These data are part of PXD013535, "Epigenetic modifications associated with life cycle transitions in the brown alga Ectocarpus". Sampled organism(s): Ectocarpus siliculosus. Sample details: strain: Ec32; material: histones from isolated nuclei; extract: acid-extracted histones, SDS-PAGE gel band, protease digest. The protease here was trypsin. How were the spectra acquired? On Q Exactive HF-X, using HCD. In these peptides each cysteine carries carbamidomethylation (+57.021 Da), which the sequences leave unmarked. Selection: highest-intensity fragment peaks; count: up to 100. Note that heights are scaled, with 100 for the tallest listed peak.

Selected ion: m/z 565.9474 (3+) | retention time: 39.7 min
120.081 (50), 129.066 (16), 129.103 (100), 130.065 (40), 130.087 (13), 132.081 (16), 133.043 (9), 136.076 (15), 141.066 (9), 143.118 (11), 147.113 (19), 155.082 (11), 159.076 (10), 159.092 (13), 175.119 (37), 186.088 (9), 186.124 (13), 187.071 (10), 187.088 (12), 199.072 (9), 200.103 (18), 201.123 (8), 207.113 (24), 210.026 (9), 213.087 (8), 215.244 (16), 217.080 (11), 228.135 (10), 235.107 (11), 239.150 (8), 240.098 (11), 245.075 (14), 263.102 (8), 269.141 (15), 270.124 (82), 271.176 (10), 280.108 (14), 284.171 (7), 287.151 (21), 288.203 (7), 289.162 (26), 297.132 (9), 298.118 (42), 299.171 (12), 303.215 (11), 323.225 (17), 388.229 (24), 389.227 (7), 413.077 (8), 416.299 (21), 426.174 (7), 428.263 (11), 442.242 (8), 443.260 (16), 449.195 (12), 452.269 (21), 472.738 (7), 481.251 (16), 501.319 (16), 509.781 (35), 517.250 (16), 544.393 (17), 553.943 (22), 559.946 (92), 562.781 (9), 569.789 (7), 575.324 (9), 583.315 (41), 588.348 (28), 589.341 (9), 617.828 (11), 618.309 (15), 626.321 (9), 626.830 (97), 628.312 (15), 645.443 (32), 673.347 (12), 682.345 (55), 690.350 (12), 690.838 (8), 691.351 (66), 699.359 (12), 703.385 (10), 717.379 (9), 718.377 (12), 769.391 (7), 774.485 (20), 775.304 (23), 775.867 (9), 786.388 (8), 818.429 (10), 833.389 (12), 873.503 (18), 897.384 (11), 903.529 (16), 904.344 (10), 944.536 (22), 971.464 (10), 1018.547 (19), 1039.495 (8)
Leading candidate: QWESFDEETKLRK (confidence 0.99)
Elemental formula: C75H114N20O25; Monoisotopic mass: 1694.8264 Da; Matched intensity: 51%; Bond coverage: 11 of 12; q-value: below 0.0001; Order not shown by the fragments: Q1-W2
Fragment ions:
120.081	imm F
129.103	y1-H2O
130.087	y1-NH3
147.113	y1
159.092	imm W
199.072	int ES-H2O
207.113	int SF-CO
217.080	int ES
235.107	int SF
263.102	int FD
287.151	a2
297.132	b2-H2O
298.118	b2-NH3
303.215	y2
323.225	y5++
416.299	y3
426.174	b3-H2O
443.260	y7-H2O++
452.269	y7++
509.781	y8++
544.393	y4
559.946	prec-H2O+++
583.315	y9++
617.828	y10-H2O++
626.830	y10++
645.443	y5
682.345	y11-H2O++
691.351	y11++
774.485	y6
775.304	b6-H2O
903.529	y7
904.344	b7-H2O
1018.547	y8